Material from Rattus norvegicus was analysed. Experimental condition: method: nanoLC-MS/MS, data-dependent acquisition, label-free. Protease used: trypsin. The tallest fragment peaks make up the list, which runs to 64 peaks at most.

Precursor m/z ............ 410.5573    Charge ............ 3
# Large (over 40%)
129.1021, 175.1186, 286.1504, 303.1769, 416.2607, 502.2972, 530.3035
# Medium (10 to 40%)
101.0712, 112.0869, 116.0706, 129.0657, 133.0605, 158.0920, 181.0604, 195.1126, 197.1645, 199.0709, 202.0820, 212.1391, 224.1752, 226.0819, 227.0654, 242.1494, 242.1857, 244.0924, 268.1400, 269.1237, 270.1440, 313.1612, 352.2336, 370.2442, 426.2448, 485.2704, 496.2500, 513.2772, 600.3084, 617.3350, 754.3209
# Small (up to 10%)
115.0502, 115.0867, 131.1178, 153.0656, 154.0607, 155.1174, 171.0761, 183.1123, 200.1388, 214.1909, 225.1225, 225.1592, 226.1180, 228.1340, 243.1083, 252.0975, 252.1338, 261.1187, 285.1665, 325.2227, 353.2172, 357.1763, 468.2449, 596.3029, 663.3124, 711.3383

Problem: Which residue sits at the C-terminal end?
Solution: R (arginine).

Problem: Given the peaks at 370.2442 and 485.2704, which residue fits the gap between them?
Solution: The separation is 115.0262, consistent with aspartate (D) at residue mass 115.0269.

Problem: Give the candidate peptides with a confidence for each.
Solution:
1. KLQDQSNIQR (prob. 99%)

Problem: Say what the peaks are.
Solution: [(101.0712, "Imm-Q"), (112.0869, "Imm-R-NH3"), (158.0920, "y(1)-NH3"), (175.1186, "y(1)"), (200.1388, "int NI-CO"), (202.0820, "int SN"), (214.1909, "a(2)"), (224.1752, "b(2)-H2O"), (225.1592, "b(2)-NH3"), (228.1340, "int NI"), (242.1494, "int LQ"), (242.1857, "b(2)"), (244.0924, "int QD"), (285.1665, "y(2)-H2O"), (286.1504, "y(2)-NH3"), (303.1769, "y(2)"), (352.2336, "b(3)-H2O"), (353.2172, "b(3)-NH3"), (357.1763, "int LQD"), (370.2442, "b(3)"), (416.2607, "y(3)"), (468.2449, "b(4)-NH3"), (485.2704, "b(4)"), (513.2772, "y(4)-NH3"), (530.3035, "y(4)"), (596.3029, "b(5)-NH3"), (600.3084, "y(5)-NH3"), (617.3350, "y(5)")]